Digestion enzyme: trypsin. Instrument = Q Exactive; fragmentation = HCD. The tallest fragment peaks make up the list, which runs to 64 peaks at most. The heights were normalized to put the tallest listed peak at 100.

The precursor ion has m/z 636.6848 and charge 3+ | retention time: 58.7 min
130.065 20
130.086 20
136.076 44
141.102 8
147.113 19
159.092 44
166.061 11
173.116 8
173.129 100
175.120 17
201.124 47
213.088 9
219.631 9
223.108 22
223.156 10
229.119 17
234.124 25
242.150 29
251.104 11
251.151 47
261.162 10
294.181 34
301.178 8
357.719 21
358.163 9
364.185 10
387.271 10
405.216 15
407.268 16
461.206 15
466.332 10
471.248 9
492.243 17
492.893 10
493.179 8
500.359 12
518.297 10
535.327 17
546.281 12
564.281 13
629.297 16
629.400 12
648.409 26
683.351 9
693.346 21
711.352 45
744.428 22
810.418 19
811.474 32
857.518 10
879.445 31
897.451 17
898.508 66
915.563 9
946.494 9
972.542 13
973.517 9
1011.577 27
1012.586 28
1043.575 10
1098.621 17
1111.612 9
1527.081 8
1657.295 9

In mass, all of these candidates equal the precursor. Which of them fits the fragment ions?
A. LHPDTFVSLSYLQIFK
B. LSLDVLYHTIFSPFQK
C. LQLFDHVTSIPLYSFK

Final answer: A, LHPDTFVSLSYLQIFK. Matched ions (b and y): 13 for A, 2 for B and 3 for C.

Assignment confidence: 99%
Ion assignments:
mz,ion
173.129,SL-28 internal
898.508,y7
201.124,SL internal
251.151,b2
711.352,b6
136.076,immonium Y
294.181,y2
811.474,y6
879.445,b8-18
242.150,LQ internal
648.409,y5
223.108,SY-28 internal
693.346,b6-18
130.086,y1-17
810.418,b7
147.113,y1
1098.621,y9
535.327,y4
492.243,SYLQ internal
897.451,b8
407.268,y3
405.216,YLQ internal
461.206,PDTF internal
564.281,b5
251.104,SY internal
518.297,y4-17
261.162,IF internal
223.156,a2
364.185,LSY internal
683.351,a6
213.088,PD internal